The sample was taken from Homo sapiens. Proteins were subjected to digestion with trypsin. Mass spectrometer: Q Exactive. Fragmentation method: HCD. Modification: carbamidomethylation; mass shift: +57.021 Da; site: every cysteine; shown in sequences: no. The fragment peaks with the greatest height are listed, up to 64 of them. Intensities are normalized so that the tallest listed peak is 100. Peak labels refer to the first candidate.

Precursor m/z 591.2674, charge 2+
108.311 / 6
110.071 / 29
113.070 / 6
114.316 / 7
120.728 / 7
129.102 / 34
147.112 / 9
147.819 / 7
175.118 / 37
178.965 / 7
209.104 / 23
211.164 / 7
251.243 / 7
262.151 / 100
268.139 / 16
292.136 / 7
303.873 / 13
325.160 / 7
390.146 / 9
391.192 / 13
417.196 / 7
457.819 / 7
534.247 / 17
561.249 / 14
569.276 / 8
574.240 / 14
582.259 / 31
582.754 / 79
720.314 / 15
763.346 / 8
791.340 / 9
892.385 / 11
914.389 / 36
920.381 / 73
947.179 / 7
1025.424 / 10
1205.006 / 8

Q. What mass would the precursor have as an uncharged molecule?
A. 1180.520 Da; that is (m/z − 1.00728) times 2.

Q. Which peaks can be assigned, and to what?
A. 262.151 (y2+), 582.754 (p-NH3++), 920.381 (b8+), 175.118 (y1+), 914.389 (y8+), 582.259 (p-H2O++), 110.071 (immonium H), 268.139 (b2+), 720.314 (y6+), 574.240 (b5-NH3+), 391.192 (y3+), 892.385 (a8+), 791.340 (b7+), 763.346 (a7+), 325.160 (b3+)

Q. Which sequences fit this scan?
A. (pyro)-QRGHEAEESR (0.99)

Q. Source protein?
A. Oxysterol-binding protein 1 (OSBP, P22059), residues 668 to 677.

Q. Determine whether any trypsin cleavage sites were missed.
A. 1, namely after R2.

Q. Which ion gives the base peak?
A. m/z 262.151 represents y2+, namely the last 2 residues (SR), charge 1+.